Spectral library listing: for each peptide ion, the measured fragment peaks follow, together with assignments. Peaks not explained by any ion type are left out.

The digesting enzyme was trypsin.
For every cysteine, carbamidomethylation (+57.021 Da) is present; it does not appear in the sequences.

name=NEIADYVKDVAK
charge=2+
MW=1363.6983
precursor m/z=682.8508
"m/z","abundance","label"
"216.093","4","a2"
"244.091","9","b2"
"357.171","14","b3"
"432.242","14","y4"
"524.748","3","b9++"
"560.332","6","y5"
"659.403","3","y6"
"673.849","3","parent-H2O++"
"674.337","5","parent-NH3++"
"788.344","3","b7-NH3"
"822.469","5","y7"
"937.501","15","y8"
"1008.534","26","y9"
"1121.609","26","y10"
"1218.604","3","b11"
"1250.666","8","y11"
"1364.696","100","parent"
$$$$
Chance of being right: 99%

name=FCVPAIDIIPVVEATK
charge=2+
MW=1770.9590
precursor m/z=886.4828
"m/z","abundance","label"
"308.101","70","b2"
"319.197","4","y3"
"379.173","14","a3"
"407.168","99","b3"
"504.219","8","b4"
"510.287","9","internal PAIDI"
"575.257","40","b5"
"688.345","38","b6"
"743.426","76","y7"
"803.374","9","b7"
"856.513","28","y8"
"916.458","8","b8"
"969.591","12","y9"
"1029.532","4","b9"
"1084.627","11","y10"
"1365.798","7","y13"
"1366.810","9","y13 13C"
"1464.861","58","y14"
"1771.956","100","parent"
$$$$
Chance of being right: 99%